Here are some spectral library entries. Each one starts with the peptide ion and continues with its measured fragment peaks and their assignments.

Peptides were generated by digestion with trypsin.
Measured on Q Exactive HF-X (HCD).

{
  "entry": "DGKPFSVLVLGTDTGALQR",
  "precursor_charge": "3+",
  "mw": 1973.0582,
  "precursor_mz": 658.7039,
  "peaks": [[102.057,84],[104.054,83],[120.082,169,"imm. F"],[129.104,304],[147.115,95],[155.083,76],[157.135,181,"int(AL-CO)"],[173.094,217],[173.131,269],[175.121,169,"y1"],[185.131,165,"int(AL)"],[185.167,109,"int(VL-CO)"],[201.090,218],[201.125,259],[213.162,98,"int(VL)"],[246.094,137],[272.129,88],[282.184,109],[283.144,118,"b3-H2O"],[284.165,99],[286.142,102],[298.216,73],[301.156,92,"b3"],[310.179,122],[385.212,78],[413.221,77],[416.266,95,"y3"],[422.225,86,"y8-H2O^2"],[422.736,204,"b8^2"],[431.235,89,"int(PFSV)"],[450.736,141,"y9-H2O^2"],[487.310,89],[503.300,155],[507.278,140,"y10-H2O^2"],[539.289,162],[544.326,481,"y5"],[545.340,84],[610.327,220],[632.342,210],[643.388,108,"int(PFSVLV)"],[645.377,507,"y6"],[699.421,92],[700.429,94],[731.391,730],[760.404,272,"y7"],[797.322,146],[798.491,90],[799.497,164],[826.452,79,"b8-H2O"],[830.484,205],[831.471,159],[844.466,627,"b8"],[861.452,243,"y8"],[900.461,350,"y9-H2O"],[918.475,999,"y9"],[925.524,74,"b9-H2O"],[943.536,414,"b9"],[955.594,103],[956.593,122],[1013.546,226,"y10-H2O"],[1015.593,101],[1016.551,311],[1031.559,312,"y10"],[1115.630,94]]
}
Confidence: 0.99

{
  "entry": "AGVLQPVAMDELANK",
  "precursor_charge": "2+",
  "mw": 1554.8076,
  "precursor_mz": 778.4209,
  "peaks": [[129.104,110,"y1-H2O"],[131.119,55],[136.077,670],[141.104,67],[169.099,212],[175.121,86],[181.099,250],[183.117,50],[197.131,49],[200.142,48,"a3"],[216.101,61],[228.137,704,"b3"],[235.147,293],[242.153,291],[261.160,80,"y2"],[263.142,118],[268.169,149,"int(PVA)"],[275.106,97],[292.133,203],[311.174,70],[313.227,183,"a4"],[333.192,152],[339.170,105],[341.222,332,"b4"],[356.198,99],[358.248,56],[377.187,56],[418.212,48],[424.263,49],[441.288,81,"a5"],[445.284,51,"y4"],[469.283,126,"b5"],[531.294,59],[544.282,82,"y10^2"],[574.329,71,"y5"],[599.305,89,"y11-H2O^2"],[632.334,96],[632.832,210],[678.363,84],[689.353,62,"y6"],[734.396,68],[756.367,56],[807.411,113],[820.396,67,"y7"],[827.409,62],[849.424,65],[891.434,113,"y8"],[920.494,88],[995.484,56],[996.494,162],[1021.539,62],[1070.525,49,"y10-NH3"],[1078.563,164],[1087.557,999,"y10"],[1095.565,71],[1096.566,91],[1179.621,59],[1180.608,52],[1198.592,109,"y11-NH3"],[1199.590,120,"y11-NH3 13C"],[1215.613,71,"y11"],[1263.660,192],[1264.657,453],[1293.656,122]]
}
Confidence: 0.99

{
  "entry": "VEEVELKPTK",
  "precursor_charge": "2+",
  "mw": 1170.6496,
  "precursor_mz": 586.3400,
  "peaks": [[102.057,96,"imm. E"],[129.104,313,"y1-H2O"],[130.088,74,"y1-NH3"],[136.078,238],[147.115,179,"y1"],[175.121,26],[183.115,92],[199.110,28,"int(PT)"],[201.126,909,"a2"],[211.110,46,"b2-H2O"],[219.116,317],[229.121,999,"b2"],[231.101,34,"int(EE-CO)"],[241.085,37,"int(EE-H2O)"],[242.189,107,"int(LK)"],[244.217,49],[246.160,38],[248.163,60,"y2"],[259.096,110,"int(EE)"],[267.119,358],[295.115,68],[312.159,37],[317.223,36],[327.207,65,"y3-H2O"],[340.155,114,"b3-H2O"],[342.207,42,"int(VEL)"],[345.217,553,"y3"],[358.165,609,"b3"],[404.257,36],[407.761,45,"y7^2"],[429.240,38,"a4"],[430.733,34],[440.259,38],[455.302,34,"y4-H2O"],[457.234,67,"b4"],[463.277,188,"y8-H2O^2"],[469.198,50],[471.252,69,"int(EVEL)"],[472.282,141,"y8^2"],[473.314,182,"y4"],[487.209,61,"int(EEVE)"],[496.252,30],[518.796,43],[527.799,219,"y9-H2O^2"],[536.805,176,"y9^2"],[542.343,36],[568.351,34],[577.313,25],[592.339,66],[600.293,43],[697.433,68,"y6-H2O"],[699.366,33,"b6"],[715.444,397,"y6"],[720.399,54],[800.463,37],[814.513,357,"y7"],[821.442,39],[860.465,53],[878.469,438],[925.547,92,"y8-H2O"],[943.558,592,"y8"],[1009.512,74],[1054.599,35,"y9-H2O"],[1072.602,158,"y9"]]
}
Confidence: 0.99